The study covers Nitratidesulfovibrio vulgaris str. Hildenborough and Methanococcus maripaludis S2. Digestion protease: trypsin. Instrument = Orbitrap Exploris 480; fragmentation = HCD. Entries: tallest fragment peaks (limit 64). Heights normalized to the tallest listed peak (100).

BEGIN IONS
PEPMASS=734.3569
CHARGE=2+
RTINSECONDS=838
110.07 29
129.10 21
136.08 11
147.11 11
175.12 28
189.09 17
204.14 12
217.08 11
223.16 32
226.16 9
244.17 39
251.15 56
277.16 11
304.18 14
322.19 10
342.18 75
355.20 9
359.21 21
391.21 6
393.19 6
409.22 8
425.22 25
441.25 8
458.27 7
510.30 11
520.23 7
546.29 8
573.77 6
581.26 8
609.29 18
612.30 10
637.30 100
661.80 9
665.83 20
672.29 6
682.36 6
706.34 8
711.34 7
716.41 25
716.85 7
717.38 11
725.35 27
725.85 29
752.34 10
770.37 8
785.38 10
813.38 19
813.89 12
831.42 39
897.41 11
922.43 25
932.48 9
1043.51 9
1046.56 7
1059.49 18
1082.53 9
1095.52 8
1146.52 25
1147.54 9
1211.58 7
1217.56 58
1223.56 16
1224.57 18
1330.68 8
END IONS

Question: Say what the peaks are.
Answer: 175.12 (y(1)); 425.22 (y(3)); 637.30 (y(5)); 752.34 (y(6)); 922.43 (y(8)); 1059.49 (y(9)); 1146.52 (y(10)); 573.77 (y(10)^2); 1217.56 (y(11)); 609.29 (y(11)^2); 665.83 (y(12)^2); 251.15 (b(2)); 322.19 (b(3)); 409.22 (b(4)); 546.29 (b(5)); 831.42 (b(8)); 1043.51 (b(10)); 304.18 (b(3)-18); 391.21 (b(4)-18); 223.16 (a(2)); 725.35 (prec-18^2); 725.85 (prec-17^2); 110.07 (imm. H); 136.08 (imm. Y)

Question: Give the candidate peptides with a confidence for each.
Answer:
1) HLASHGLDPDSYR, probability 99%

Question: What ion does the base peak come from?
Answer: The ion y(5) gives the peak at m/z 637.30; it corresponds to the last 5 residues (PDSYR), charge 1+.